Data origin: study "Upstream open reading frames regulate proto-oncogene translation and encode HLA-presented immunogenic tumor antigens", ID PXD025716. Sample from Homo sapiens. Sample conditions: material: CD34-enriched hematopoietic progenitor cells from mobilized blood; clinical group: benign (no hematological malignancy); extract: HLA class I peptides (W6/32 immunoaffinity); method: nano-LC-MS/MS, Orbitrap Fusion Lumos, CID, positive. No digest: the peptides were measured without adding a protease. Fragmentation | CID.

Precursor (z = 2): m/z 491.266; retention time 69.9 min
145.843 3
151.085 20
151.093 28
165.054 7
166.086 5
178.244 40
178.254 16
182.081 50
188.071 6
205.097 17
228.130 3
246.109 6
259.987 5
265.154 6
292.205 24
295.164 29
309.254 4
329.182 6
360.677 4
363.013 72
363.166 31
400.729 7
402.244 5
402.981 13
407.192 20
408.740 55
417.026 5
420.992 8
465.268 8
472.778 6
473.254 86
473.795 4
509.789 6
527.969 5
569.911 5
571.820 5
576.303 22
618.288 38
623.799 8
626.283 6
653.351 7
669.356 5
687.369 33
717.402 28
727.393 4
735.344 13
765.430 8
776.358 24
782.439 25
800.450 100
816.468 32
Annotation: 182.081 = y1; 295.164 = y2; 465.268 = y4; 653.351 = y6; 329.182 = b3; 687.369 = b7; 800.450 = b8; 669.356 = b7-H2O; 782.439 = b8-H2O; 246.109 = internal STG
Rank 1: NTISTGLLY
Confidence: 99%
Modifications: none
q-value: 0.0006
Source protein: Protein SCAF11 (SCAF11, Q99590)
Residues whose order the peaks leave open: N1-I3, S4-T5, G6-L7